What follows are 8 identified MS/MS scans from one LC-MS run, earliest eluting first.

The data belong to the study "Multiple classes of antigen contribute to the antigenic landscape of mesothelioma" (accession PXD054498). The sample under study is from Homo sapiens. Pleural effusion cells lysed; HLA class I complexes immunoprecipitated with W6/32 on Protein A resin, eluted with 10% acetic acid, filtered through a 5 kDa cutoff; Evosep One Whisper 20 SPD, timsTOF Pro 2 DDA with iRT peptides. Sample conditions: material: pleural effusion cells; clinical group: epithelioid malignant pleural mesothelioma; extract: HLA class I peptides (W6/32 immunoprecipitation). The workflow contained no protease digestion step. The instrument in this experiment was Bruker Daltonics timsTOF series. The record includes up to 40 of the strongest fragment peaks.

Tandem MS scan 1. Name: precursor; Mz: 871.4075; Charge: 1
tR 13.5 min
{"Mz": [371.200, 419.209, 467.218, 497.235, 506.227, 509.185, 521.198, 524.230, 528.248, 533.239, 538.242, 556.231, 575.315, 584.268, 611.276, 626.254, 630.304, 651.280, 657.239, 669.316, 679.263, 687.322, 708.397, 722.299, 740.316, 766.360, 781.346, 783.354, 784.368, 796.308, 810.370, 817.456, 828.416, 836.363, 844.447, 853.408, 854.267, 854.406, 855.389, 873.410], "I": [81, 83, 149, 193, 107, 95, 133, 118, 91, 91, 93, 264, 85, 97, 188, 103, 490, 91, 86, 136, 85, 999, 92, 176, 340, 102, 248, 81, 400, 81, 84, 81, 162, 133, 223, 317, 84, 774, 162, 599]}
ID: SPGPQGSEL
Probability correct: 98%
Precursor mass error: -9.3 ppm
Matched intensity: 55%
Bond coverage: 8 of 8
Source protein: Eomesodermin homolog (EOMES, O95936)
Marked peaks:
m/z 687.322: y7
m/z 854.406: parent-NH3
m/z 630.304: y6
m/z 784.368: y8
m/z 740.316: b8
m/z 853.408: parent-H2O
m/z 611.276: b7
m/z 722.299: b8-H2O
m/z 467.218: b5
m/z 669.316: y7-H2O
m/z 524.230: b6
m/z 506.227: b6-H2O
m/z 766.360: y8-H2O
m/z 533.239: y5

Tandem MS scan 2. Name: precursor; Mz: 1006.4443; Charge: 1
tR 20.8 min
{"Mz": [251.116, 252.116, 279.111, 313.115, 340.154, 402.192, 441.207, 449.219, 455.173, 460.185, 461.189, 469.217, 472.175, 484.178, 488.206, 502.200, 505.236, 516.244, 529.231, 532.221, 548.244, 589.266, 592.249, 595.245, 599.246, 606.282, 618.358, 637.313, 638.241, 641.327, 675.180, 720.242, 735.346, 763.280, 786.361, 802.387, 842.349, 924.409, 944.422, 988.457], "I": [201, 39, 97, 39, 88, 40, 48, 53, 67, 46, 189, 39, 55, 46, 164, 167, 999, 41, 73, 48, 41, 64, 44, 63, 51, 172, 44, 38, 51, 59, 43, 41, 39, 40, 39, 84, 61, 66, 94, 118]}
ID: GEDVTPQNF
Probability correct: 90%
Precursor mass error: -3.3 ppm
Matched intensity: 49%
Bond coverage: 3 of 8
Source protein: Legumain (LGMN, Q99538)
Marked peaks:
m/z 505.236: y4
m/z 606.282: y5
m/z 502.200: b5
m/z 488.206: y4-NH3
m/z 988.457: parent-H2O
m/z 802.387: y7-H2O
m/z 589.266: y5-NH3
m/z 599.246: b6
m/z 441.207: int. TPQN

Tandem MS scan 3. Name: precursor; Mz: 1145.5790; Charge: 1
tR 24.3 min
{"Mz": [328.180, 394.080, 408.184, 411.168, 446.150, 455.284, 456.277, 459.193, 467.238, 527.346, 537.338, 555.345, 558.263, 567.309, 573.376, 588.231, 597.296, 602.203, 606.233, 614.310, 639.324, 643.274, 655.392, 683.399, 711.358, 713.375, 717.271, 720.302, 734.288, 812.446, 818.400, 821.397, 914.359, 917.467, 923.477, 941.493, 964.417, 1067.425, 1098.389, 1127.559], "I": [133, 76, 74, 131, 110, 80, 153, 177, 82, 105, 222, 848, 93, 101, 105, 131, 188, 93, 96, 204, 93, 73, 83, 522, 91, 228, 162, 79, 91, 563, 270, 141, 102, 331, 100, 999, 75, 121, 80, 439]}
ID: VEVKVQEEW
Probability correct: 99%
Precursor mass error: -4.1 ppm
Matched intensity: 60%
Bond coverage: 7 of 8
Source protein: Scavenger receptor cysteine-rich type 1 protein M130 (CD163, Q86VB7)
Marked peaks:
m/z 941.493: b8
m/z 555.345: b5
m/z 812.446: b7
m/z 683.399: b6
m/z 1127.559: parent-H2O
m/z 917.467: y7
m/z 818.400: y6
m/z 537.338: b5-H2O
m/z 456.277: b4
m/z 328.180: b3
m/z 527.346: a5
m/z 923.477: b8-H2O

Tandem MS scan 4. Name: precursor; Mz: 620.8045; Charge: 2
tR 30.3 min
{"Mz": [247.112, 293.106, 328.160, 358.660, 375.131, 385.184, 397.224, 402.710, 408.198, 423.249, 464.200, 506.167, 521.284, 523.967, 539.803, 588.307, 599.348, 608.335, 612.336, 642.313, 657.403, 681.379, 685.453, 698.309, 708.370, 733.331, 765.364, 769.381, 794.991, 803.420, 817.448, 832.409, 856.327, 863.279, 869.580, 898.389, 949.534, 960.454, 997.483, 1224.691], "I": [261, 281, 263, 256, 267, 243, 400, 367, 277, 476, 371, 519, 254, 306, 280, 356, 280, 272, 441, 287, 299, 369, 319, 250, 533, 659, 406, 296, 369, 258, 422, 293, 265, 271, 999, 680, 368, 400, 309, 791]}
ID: NEMMKVVQVY
Probability correct: 99%
Precursor mass error: -3.8 ppm
Matched intensity: 18%
Bond coverage: 5 of 9
Source protein: E3 ubiquitin-protein ligase TRIM33 (TRIM33, Q9UPN9)
Marked peaks:
m/z 733.331: b6
m/z 506.167: b4
m/z 960.454: b8
m/z 832.409: b7
m/z 408.198: b7-NH3++
m/z 375.131: b3
m/z 358.660: b6-NH3++

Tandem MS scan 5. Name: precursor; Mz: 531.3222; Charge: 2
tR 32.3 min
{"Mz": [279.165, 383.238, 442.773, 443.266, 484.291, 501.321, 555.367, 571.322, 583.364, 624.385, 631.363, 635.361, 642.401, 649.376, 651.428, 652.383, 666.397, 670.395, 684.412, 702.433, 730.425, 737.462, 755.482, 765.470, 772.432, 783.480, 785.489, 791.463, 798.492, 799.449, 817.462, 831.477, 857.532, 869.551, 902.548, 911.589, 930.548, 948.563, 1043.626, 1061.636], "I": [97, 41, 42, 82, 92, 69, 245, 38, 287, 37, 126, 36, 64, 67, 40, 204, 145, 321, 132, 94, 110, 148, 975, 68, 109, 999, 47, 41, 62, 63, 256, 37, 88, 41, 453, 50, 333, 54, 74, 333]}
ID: RQKAVSLFL
Probability correct: 99%
Precursor mass error: -8.9 ppm
Matched intensity: 68%
Bond coverage: 5 of 8
Source protein: Interferon alpha-inducible protein 6 (IFI6, P09912)
Marked peaks:
m/z 783.480: b7
m/z 755.482: a7
m/z 902.548: a8
m/z 930.548: b8
m/z 1061.636: parent
m/z 670.395: b6
m/z 583.364: b5
m/z 555.367: a5
m/z 652.383: b6-H2O
m/z 279.165: y2
m/z 484.291: b4
m/z 765.470: b7-H2O
m/z 642.401: a6
m/z 383.238: b7-H2O++

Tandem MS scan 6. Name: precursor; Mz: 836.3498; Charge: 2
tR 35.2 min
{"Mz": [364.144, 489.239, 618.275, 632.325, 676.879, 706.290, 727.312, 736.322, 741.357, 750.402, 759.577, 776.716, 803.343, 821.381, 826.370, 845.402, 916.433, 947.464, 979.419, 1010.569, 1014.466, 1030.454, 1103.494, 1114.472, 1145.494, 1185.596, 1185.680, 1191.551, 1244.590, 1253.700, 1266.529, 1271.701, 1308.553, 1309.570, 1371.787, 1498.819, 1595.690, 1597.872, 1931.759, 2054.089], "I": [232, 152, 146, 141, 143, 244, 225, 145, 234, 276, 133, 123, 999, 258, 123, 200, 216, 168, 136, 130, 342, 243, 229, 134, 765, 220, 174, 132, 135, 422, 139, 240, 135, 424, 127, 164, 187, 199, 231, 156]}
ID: AEYYDNLPHYNSW
Probability correct: 99%
Precursor mass error: -9.0 ppm
Matched intensity: 39%
Bond coverage: 9 of 12
Source protein: Sphingolipid delta(4)-desaturase DES1 (DEGS1, O15121)
Marked peaks:
m/z 803.343: y6
m/z 1145.494: y9
m/z 706.290: y5
m/z 1030.454: y8
m/z 364.144: b3
m/z 1103.494: b9
m/z 727.312: y11-H2O++
m/z 916.433: y7
m/z 736.322: y11++
m/z 1266.529: b10
m/z 1308.553: y10

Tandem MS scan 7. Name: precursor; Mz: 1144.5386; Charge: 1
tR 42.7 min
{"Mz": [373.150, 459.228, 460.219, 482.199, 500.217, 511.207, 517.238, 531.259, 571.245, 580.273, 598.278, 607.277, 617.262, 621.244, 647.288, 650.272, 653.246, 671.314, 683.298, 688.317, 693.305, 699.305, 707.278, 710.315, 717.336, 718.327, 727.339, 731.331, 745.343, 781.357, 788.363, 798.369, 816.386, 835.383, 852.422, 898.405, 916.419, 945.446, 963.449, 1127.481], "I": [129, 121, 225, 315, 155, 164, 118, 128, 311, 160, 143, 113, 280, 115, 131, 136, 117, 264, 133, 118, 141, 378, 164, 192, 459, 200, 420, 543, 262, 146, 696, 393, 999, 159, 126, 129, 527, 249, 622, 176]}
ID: VEQGPSFAFY
Probability correct: 90%
Precursor mass error: +6.7 ppm
Matched intensity: 51%
Bond coverage: 7 of 9
Source protein: Ninjurin-1 (NINJ1, Q92982)
Marked peaks:
m/z 816.386: b8
m/z 788.363: y7
m/z 963.449: b9
m/z 731.331: y6
m/z 916.419: y8
m/z 727.339: b7-H2O
m/z 798.369: b8-H2O
m/z 745.343: b7
m/z 945.446: b9-H2O
m/z 1127.481: parent-NH3
m/z 580.273: b6-H2O
m/z 598.278: b6
m/z 898.405: y8-H2O

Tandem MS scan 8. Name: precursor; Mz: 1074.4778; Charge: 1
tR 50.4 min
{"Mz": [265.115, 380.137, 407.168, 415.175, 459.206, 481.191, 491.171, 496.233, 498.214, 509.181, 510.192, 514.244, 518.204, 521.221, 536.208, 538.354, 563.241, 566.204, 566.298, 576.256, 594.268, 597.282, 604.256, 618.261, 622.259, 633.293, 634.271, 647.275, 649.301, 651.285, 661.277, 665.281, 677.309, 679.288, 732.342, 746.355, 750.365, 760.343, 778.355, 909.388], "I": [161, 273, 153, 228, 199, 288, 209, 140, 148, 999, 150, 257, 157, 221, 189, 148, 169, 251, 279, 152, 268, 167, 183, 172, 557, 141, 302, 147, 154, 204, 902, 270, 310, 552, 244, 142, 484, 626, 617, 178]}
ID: TYDEIGVMF
Probability correct: 99%
Precursor mass error: -3.2 ppm
Matched intensity: 67%
Bond coverage: 7 of 8
Source protein: Adenylate cyclase type 3 (ADCY3, O60266)
Marked peaks:
m/z 509.181: b4
m/z 661.277: b6-H2O
m/z 760.343: b7-H2O
m/z 778.355: b7
m/z 622.259: b5
m/z 679.288: b6
m/z 750.365: a7
m/z 677.309: y6-H2O
m/z 481.191: a4
m/z 566.298: y5
m/z 380.137: b3
m/z 594.268: a5
m/z 415.175: int. DEIG
m/z 521.221: int. YDEI
m/z 491.171: b4-H2O
m/z 651.285: a6
m/z 604.256: b5-H2O
m/z 909.388: b8
m/z 265.115: b2
m/z 510.192: b4 iso1